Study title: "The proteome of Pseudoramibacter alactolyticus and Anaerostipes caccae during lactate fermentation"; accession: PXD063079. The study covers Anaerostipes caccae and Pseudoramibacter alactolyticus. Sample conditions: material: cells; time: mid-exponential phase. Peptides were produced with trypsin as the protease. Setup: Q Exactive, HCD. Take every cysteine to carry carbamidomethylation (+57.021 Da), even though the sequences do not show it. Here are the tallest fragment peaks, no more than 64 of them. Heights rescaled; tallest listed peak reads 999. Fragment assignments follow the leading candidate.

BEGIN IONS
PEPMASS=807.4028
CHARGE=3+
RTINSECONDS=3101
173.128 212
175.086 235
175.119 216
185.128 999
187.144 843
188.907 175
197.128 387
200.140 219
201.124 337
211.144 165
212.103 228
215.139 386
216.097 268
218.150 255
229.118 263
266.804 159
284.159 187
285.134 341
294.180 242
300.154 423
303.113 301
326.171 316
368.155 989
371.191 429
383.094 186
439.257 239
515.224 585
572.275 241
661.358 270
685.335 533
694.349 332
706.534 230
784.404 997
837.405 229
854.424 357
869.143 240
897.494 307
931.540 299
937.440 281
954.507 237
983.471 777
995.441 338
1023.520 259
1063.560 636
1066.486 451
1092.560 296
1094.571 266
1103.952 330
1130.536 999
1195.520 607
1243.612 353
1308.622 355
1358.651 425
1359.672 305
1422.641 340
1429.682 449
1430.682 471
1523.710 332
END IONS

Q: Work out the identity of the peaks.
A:
784.40	b7
368.16	b3
1195.52	y9
515.22	b4
685.34	b6
1066.49	y8
1308.62	y10
1422.64	y11
1523.71	y12
897.49	b8
937.44	y7
1094.57	b10-H2O
294.18	y2
572.28	y4

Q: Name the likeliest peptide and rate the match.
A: TEHFIGVITNIEEDHLDYFK - 90%

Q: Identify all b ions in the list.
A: b3, b4, b6, b7 and b8.

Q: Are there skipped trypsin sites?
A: No, none.

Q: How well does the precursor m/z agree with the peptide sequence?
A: Taking 807.3971 as the calculated m/z, the error equals +7.0 ppm.